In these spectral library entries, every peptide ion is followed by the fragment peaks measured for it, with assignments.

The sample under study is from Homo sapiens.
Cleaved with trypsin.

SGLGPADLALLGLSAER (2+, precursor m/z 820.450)
271.1648 <7>
284.1217 <8> PAD internal
287.1689 <7> a4
306.1740 <6>
315.1670 <13> b4
317.4854 <8>
327.1077 <9>
337.9051 <9>
339.1937 <11>
348.1917 <6>
349.1843 <8>
351.1974 <6>
375.1922 <9> y3
397.2011 <9>
398.1962 <11>
436.2102 <14>
458.2935 <7>
461.7240 <8>
462.2253 <30> y4
464.7218 <8>
467.2586 <8>
468.2368 <12>
474.2162 <6>
480.3088 <9>
490.2013 <9>
493.2326 <12>
507.2432 <6>
517.2859 <9>
521.3047 <9>
525.2594 <8>
555.3405 <7>
566.3605 <13>
575.3074 <8> y5
590.3108 <11>
595.2958 <9>
617.8193 <8>
629.8711 <7>
632.3279 <100> y6
638.3470 <23>
640.4136 <15>
663.3691 <20> y13 2+
663.8757 <22> y13 2+ isotope
675.7936 <7>
683.3763 <10> y14-NH3 2+
691.8813 <53> y14 2+
692.2291 <10>
692.3661 <9>
692.4906 <7>
693.3543 <8> b8-H2O
697.7057 <8>
707.8503 <7>
711.3558 <22> b8
713.3503 <6>
728.4019 <7> y7-NH3
734.1732 <7>
738.3635 <10>
742.9311 <10>
743.8815 <12>
745.4171 <61> y7
748.9236 <8>
749.4153 <15>
755.4475 <6>
764.3920 <6> b9-H2O
765.0376 <8>
782.8934 <10>
792.3892 <7>
845.4716 <7>
858.4980 <33> y8
877.4619 <9> b10-H2O
877.8638 <8>
895.4766 <7> b10
929.5326 <75> y9
930.6036 <7>
951.4538 <9>
960.5546 <8>
973.5782 <11>
973.5930 <7>
979.5180 <7>
1009.0681 <15>
1042.6218 <21> y10
1043.6102 <10>
1048.5342 <9>
1050.5378 <7>
1065.5847 <13> b12
1147.6456 <7>
1156.5978 <9>
1157.6467 <36> y11
1159.6429 <7>
1179.6772 <7>
1274.9230 <7>
1282.9446 <8>
1287.0327 <9>
1288.5996 <19>
1289.9260 <9>
1290.9120 <11>
1298.6710 <10>
1300.6315 <10>
1306.5845 <7>
1313.6642 <9>
1382.7683 <12> y14
Conf.: almost certain

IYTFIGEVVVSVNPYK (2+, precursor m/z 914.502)
187.7005 <7>
248.1129 <4>
265.1110 <4>
277.1514 <5> b2
310.1753 <7> y2
310.1837 <5>
328.1897 <4>
334.1805 <5>
335.1790 <4>
360.1901 <25> b3-H2O
378.2009 <69> b3
383.2330 <7>
385.2119 <6>
390.1999 <4> y3-NH3
394.1851 <13>
399.2283 <4>
407.2303 <26> y3
407.2483 <5>
413.1809 <6>
417.2234 <7>
419.2325 <10>
430.8663 <4>
438.3010 <5>
448.2239 <4>
455.2307 <4>
467.3862 <5>
474.2726 <4>
475.2901 <6>
480.2471 <16>
488.2975 <5>
497.2694 <8>
503.2520 <12>
504.6152 <5>
507.2599 <30> b4-H2O
521.2729 <23> y4
523.2883 <5>
525.2687 <10> b4
525.2964 <5>
526.2700 <10>
530.2631 <10>
549.2764 <5>
554.8059 <4>
564.2727 <9>
566.2670 <4>
571.3118 <4>
572.3113 <4>
575.3266 <5>
598.3787 <4>
610.3571 <4> a5
614.3346 <4>
620.3358 <6> y5
623.3521 <6>
625.3737 <4>
629.3322 <8>
638.3596 <22> b5
650.3807 <5>
654.3919 <5>
662.3652 <4>
665.3239 <4>
677.3518 <4>
678.3868 <4>
707.3721 <38> y6
711.3300 <8>
713.3868 <5>
730.4025 <4>
745.3605 <4>
751.4363 <5>
758.4327 <7>
766.3712 <4>
782.3969 <7>
806.4369 <39> y7
807.4598 <5>
810.3953 <5>
810.4138 <8>
825.4225 <4>
831.4420 <4>
848.9440 <4> y15-H2O 2+
862.4543 <4>
905.5102 <45> y8
907.5315 <4>
909.5236 <4>
910.4753 <7>
928.4112 <4>
971.0255 <4>
1004.5725 <25> y9
1006.5840 <6>
1022.5349 <5>
1133.6134 <15> y10
1135.6199 <8>
1160.6426 <5>
1175.4852 <5>
1176.6266 <6>
1181.6423 <4>
1190.6395 <100> y11
1193.6503 <16>
1220.6024 <4>
1285.7180 <6> y12-H2O
1303.7239 <34> y12
1304.7793 <4>
1450.8175 <11> y13
Conf.: almost certain